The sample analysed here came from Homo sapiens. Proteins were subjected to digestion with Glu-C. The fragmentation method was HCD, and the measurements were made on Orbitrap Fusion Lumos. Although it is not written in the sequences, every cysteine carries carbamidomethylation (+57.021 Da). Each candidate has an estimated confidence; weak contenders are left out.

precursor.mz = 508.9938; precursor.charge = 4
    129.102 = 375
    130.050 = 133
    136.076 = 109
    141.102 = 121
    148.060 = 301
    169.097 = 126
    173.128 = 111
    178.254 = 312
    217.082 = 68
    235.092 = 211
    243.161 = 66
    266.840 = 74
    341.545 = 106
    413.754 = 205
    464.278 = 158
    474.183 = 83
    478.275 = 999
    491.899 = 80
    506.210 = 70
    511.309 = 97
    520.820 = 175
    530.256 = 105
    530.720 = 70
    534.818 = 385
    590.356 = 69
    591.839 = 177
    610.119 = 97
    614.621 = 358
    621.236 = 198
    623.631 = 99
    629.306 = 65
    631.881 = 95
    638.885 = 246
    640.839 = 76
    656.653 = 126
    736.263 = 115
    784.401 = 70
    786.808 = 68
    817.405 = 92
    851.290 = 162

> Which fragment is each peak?
  130.050 y1-H2O
  148.060 y1
  413.754 b7 2+
  474.183 int(DDDK)
  478.275 b8 2+
  506.210 y4
  511.309 b4-NH3
  534.818 b9 2+
  591.839 b10 2+
  621.236 y5
  629.306 b16 3+
  640.839 b11-NH3 2+
  736.263 y6
  851.290 y7

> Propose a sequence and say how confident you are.
RRKSQVAELNDDDKDDE
Chance of being right: 99%
Alternatives: none in contention

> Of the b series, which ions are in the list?
b7, b8, b9, b10 and b16.